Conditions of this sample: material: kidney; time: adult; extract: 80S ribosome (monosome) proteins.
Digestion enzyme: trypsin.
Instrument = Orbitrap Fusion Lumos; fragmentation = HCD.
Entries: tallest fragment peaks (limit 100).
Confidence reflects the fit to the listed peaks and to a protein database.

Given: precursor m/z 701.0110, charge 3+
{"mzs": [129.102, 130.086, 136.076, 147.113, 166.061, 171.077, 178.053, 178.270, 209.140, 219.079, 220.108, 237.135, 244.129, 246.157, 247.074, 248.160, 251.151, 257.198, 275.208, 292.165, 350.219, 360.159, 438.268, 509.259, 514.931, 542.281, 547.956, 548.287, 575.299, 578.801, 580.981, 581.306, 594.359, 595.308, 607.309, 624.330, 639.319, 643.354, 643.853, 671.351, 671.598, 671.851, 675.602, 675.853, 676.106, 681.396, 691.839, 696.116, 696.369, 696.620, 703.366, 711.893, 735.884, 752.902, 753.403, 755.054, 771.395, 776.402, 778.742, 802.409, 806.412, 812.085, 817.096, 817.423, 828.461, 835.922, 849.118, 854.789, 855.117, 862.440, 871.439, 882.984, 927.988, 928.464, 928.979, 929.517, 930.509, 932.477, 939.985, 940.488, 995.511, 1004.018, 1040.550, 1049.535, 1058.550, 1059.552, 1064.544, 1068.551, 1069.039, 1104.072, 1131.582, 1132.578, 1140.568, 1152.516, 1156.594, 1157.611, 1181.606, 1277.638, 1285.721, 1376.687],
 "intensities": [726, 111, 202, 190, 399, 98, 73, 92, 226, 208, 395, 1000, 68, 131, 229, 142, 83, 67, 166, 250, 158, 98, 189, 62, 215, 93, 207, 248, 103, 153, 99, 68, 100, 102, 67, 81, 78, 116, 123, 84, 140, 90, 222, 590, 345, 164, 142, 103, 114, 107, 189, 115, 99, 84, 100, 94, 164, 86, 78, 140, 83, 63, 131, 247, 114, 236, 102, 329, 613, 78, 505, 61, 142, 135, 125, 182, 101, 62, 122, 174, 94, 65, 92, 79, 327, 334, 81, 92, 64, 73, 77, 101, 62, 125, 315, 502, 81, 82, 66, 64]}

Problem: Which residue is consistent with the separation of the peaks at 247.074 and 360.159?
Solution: Observed difference: 113.085. Matching residue: leucine or isoleucine (L/I). Residue mass: 113.084.

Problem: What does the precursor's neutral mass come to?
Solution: 2100.011 Da, found by subtracting 1.00728 from the m/z and multiplying the difference by 3.

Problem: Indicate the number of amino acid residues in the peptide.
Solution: The peptide is 19 residues long.

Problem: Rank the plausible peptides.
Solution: DMIAEASQVPKEPSKEDAR (secure, 99%)

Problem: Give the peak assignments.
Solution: y16^2+ (871.44), y9 (1059.55), y10 (1156.59), y15^2+ (835.92), b2 (247.07), a2 (219.08), y14^2+ (771.40), y10^2+ (578.80), y17^2+ (927.99), y7 (802.41), y2 (246.16), y13^2+ (735.88), b3 (360.16), b15^2+ (806.41), y16-H2O^2+ (862.44)

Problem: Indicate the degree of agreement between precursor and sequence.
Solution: We calculate m/z 701.0125, so the error is -2.2 ppm.